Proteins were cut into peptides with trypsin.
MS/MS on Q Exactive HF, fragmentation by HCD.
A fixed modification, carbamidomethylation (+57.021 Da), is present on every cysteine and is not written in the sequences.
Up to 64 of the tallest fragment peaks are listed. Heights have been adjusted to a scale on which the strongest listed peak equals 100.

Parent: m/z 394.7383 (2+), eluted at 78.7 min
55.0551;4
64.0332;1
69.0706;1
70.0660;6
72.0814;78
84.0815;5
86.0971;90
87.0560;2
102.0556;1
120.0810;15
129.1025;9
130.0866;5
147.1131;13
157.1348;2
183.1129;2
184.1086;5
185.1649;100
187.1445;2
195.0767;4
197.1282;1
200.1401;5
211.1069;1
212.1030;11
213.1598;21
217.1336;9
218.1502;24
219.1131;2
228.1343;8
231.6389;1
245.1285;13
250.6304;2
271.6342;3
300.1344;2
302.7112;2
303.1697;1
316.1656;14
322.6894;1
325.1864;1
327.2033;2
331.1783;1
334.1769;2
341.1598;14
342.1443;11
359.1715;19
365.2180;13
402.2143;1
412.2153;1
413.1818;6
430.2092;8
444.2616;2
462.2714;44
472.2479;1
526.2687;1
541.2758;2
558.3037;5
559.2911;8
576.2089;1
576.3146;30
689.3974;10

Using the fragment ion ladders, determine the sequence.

In neutral form, the 2+ precursor at m/z 394.7383 has a mass of 787.462 Da.

y-ion series, C-terminus onward, starting at 19.018 (water plus a proton):
y1 147.1131: +128.0953 = K
y2 218.1502: +71.0371 = A
y3 365.2180: +147.0678 = F
y4 462.2714: +97.0534 = P
y5 576.3146: +114.0432 = N
y6 689.3974: +113.0828 = L/I
Remaining mass between the last y ion and MH+: 99.07 = V

Stepping through the b ions from the N-terminus, beginning from a proton (1.007):
b2 213.1598: +212.1525 = a gap that fits L/I + V (order open)
b3 327.2033: +114.0435 = N

Peptide matched to the spectrum: VINPFAK, computed mass 787.459 Da. The masses do not tell L from I, so that choice is not read from the ladders.

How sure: very high
Assignments: 70.0660: imm P; 72.0814: imm V; 84.0815: imm K-NH3; 86.0971: imm L/I; 87.0560: imm N; 120.0810: imm F; 129.1025: y1-H2O; 130.0866: y1-NH3; 147.1131: y1; 184.1086: internal NP-CO; 185.1649: a2; 200.1401: y2-H2O; 212.1030: internal NP; 213.1598: b2; 217.1336: internal PF-CO; 218.1502: y2; 219.1131: internal FA; 228.1343: internal IN; 231.6389: y4++; 245.1285: internal PF; 316.1656: internal PFA; 325.1864: internal INP; 327.2033: b3; 359.1715: internal NPF; 365.2180: y3; 430.2092: internal NPFA; 444.2616: y4-H2O; 462.2714: y4; 559.2911: y5-NH3; 576.3146: y5; 689.3974: y6